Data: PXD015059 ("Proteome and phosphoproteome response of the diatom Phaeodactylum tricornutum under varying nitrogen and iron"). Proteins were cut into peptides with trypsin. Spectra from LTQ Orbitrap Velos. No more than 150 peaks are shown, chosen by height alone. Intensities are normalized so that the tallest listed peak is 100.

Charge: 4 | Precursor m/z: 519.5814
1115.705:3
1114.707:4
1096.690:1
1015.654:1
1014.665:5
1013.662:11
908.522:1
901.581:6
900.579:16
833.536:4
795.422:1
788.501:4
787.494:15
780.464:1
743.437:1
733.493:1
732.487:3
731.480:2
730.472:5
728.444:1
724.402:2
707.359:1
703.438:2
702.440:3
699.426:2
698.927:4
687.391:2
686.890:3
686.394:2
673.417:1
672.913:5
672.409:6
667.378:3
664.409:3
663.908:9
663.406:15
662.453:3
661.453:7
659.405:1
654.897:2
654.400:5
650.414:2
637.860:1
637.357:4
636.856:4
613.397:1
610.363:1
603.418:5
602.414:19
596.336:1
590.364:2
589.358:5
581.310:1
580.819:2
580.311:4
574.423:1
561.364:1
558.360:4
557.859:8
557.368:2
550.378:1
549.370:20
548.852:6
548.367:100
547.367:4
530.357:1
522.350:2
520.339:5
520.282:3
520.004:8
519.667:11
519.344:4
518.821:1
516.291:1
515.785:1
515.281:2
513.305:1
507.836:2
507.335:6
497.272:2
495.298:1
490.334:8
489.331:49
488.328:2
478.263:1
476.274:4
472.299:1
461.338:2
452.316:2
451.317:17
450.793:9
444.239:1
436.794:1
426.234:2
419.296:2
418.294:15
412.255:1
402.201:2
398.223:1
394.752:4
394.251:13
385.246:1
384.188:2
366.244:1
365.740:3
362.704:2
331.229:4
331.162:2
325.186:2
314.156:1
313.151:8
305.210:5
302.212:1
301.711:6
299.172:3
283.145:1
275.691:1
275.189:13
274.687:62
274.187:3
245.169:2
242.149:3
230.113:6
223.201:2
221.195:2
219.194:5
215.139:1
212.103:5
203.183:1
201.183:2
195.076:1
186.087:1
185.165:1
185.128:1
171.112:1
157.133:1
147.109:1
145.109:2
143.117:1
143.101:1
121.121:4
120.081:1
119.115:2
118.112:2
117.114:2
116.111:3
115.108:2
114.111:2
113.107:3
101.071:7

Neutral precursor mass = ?
Evaluating 4 × (m/z − 1.00728) gives 2074.296 Da.

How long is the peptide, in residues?
14 amino acid residues.

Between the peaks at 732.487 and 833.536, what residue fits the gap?
With a residue mass of 101.048, threonine (T) matches the gap of 101.049.

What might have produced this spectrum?
[iTRAQ8plex]-LAIQGLLTQTALPK[iTRAQ8plex] (confidence 99%)

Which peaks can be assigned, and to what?
* 451.317 = y1
* 548.367 = y2
* 274.687 = y2++
* 661.453 = y3
* 331.229 = y3++
* 732.487 = y4
* 833.536 = y5
* 418.294 = b1
* 489.331 = b2
* 602.414 = b3
* 730.472 = b4
* 787.494 = b5
* 900.579 = b6
* 1013.662 = b7
* 1114.707 = b8
* 530.357 = y2-H2O
* 472.299 = y6-H2O++
* 728.444 = y11-H2O++
* 1096.690 = b8-H2O
* 461.338 = a2
* 574.423 = a3
* 143.117 = GL-CO internal
* 157.133 = AI-CO internal
* 171.112 = GL internal
* 185.128 = AI internal
* 186.087 = QG internal
* 212.103 = TQ-H2O internal
* 215.139 = LT internal
* 230.113 = TQ internal
* 242.149 = IQ internal
* 299.172 = IQG internal
* 313.151 = TQT-H2O internal
* 331.162 = TQT internal
* 412.255 = IQGL internal
* 444.239 = LTQT internal
* 101.071 = imm. Q
* 305.210 = intact tag
* 113.107 = tag reporter
* 114.111 = tag reporter
* 115.108 = tag reporter
* 116.111 = tag reporter
* 117.114 = tag reporter
* 118.112 = tag reporter
* 119.115 = tag reporter
* 121.121 = tag reporter
* 275.189 = y2++ isotope
* 275.691 = y2++ 2nd isotope
* 314.156 = TQT-H2O internal isotope
* 419.296 = b1 isotope
* 452.316 = y1 isotope
* 490.334 = b2 isotope
* 549.370 = y2 isotope
* 550.378 = y2 2nd isotope
* 603.418 = b3 isotope
* 662.453 = y3 isotope
* 731.480 = b4 isotope
* 733.493 = y4 isotope
* 788.501 = b5 isotope
* 901.581 = b6 isotope
* 1014.665 = b7 isotope
* 1115.705 = b8 isotope

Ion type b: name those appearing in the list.
b1, b2, b3, b4, b5, b6, b7 and b8.

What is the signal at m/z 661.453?
m/z 661.453 is assigned as y3, that is, the last 3 residues (LPK), charge 1+.